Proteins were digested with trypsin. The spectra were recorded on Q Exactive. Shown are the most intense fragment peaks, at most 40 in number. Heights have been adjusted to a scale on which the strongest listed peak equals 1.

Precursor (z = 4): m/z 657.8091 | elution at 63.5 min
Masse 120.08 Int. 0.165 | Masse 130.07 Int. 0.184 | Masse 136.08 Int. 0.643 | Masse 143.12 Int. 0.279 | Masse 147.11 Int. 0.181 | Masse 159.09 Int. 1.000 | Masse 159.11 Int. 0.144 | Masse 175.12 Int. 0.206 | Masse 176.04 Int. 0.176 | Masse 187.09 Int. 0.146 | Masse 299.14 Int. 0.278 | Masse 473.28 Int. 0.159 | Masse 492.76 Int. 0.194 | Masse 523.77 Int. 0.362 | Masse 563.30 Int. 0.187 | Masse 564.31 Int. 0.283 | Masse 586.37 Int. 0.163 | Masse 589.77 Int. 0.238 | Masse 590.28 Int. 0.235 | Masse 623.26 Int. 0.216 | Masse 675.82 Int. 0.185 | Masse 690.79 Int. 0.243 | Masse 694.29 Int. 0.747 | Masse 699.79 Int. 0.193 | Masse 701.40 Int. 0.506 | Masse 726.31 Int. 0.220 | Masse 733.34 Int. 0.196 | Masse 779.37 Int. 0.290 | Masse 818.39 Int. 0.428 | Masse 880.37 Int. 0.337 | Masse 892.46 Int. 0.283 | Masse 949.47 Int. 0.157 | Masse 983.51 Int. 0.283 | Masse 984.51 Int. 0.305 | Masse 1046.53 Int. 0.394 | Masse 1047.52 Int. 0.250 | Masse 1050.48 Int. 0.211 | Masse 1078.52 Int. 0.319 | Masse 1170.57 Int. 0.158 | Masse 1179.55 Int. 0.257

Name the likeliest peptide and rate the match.
HANGENAWIGIDGNTGEITDMKER - confident

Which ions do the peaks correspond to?
175.12 = y1; 563.30 = y4; 779.37 = y6; 892.46 = y7; 1078.52 = y9; 1179.55 = y10; 590.28 = y10^2; 675.82 = y12^2; 733.34 = y13^2; 818.39 = y15^2; 623.26 = b6; 694.29 = b7; 880.37 = b8; 1050.48 = b10; 159.09 = imm(W)

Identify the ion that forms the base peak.
m/z 159.09 is assigned as imm(W), that is, the immonium ion of tryptophan.